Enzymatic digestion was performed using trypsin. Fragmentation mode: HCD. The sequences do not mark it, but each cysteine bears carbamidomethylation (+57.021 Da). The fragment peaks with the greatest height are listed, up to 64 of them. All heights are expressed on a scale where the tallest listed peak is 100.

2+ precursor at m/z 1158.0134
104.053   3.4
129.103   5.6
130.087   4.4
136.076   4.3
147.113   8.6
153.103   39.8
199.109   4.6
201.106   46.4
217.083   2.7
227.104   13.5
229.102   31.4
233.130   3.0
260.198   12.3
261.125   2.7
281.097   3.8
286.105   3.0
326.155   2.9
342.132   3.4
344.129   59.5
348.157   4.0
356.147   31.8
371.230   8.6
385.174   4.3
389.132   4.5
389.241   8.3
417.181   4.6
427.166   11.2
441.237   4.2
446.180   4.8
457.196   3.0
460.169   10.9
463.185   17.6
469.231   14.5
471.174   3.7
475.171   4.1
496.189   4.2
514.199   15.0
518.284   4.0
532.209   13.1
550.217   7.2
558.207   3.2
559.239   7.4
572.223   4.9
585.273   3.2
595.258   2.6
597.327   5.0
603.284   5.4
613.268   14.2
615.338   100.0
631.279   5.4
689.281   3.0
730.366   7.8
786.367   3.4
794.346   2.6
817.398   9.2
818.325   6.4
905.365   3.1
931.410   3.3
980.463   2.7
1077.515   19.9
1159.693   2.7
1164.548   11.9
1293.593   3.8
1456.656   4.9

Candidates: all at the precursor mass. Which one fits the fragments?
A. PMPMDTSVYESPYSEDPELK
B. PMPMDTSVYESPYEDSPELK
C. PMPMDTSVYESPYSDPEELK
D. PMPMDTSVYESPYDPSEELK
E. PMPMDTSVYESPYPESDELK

C
How many b and y ions match? 14 for A, 13 for B, 16 for C, 14 for D and 13 for E.

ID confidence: confident
Assignments: 104.05 Imm-M; 129.10 y1-H2O; 130.09 y1-NH3; 136.08 Imm-Y; 147.11 y1; 199.11 internal PE-CO; 201.11 a2; 217.08 internal DT; 227.10 internal PE; 229.10 b2; 233.13 internal PY-CO; 260.20 y2; 261.13 internal PY; 326.16 b3; 342.13 internal DPE; 344.13 internal PMD; 348.16 internal SPY; 356.15 internal PEE; 371.23 y3-H2O; 389.24 y3; 457.20 b4; 463.19 internal PYSD; 469.23 internal PEEL; 471.17 internal DPEE; 475.17 internal MPMD; 518.28 y4; 532.21 internal PMDTS; 572.22 b5; 597.33 y5-H2O; 615.34 y5; 631.28 internal PMDTSV; 689.28 internal PYSDPE; 730.37 y6; 817.40 y7; 980.46 y8; 1077.52 y9; 1164.55 y10; 1293.59 y11; 1456.66 y12